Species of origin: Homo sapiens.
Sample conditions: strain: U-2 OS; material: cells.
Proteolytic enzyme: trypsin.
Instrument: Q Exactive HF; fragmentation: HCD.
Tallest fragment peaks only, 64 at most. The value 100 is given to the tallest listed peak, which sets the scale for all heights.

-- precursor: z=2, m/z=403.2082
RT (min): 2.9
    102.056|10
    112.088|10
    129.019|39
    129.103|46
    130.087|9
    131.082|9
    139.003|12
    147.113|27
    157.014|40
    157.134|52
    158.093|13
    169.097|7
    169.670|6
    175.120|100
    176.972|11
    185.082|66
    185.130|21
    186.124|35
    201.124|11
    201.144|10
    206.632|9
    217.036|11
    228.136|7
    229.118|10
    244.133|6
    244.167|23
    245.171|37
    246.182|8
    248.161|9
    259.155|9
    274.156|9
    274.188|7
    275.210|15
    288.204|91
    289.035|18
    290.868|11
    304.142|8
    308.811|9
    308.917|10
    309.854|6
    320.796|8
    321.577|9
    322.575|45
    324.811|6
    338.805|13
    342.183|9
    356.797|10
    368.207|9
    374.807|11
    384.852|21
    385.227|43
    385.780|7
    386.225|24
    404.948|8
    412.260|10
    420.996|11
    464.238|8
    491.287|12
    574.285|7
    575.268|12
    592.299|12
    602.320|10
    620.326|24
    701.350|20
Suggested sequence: NVQSETK (confidence 85%)
Elemental formula: C32H56N10O14; Monoisotopic mass: 804.3977 Da; Mass error: +5.1 ppm; Explained intensity: 15%; Backbone bonds with an ion: 4 of 6; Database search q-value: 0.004; From protein: Helicase-like transcription factor (HLTF, Q14527); Organism: Homo sapiens; Residues whose order the peaks leave open: N1-V2, S4-E5
Peak labels:
* 102.06 = imm E
* 129.10 = y1-H2O
* 130.09 = y1-NH3
* 147.11 = y1
* 186.12 = a2
* 248.16 = y2
* 342.18 = b3
* 464.24 = y4
* 574.29 = y5-H2O
* 575.27 = y5-NH3
* 592.30 = y5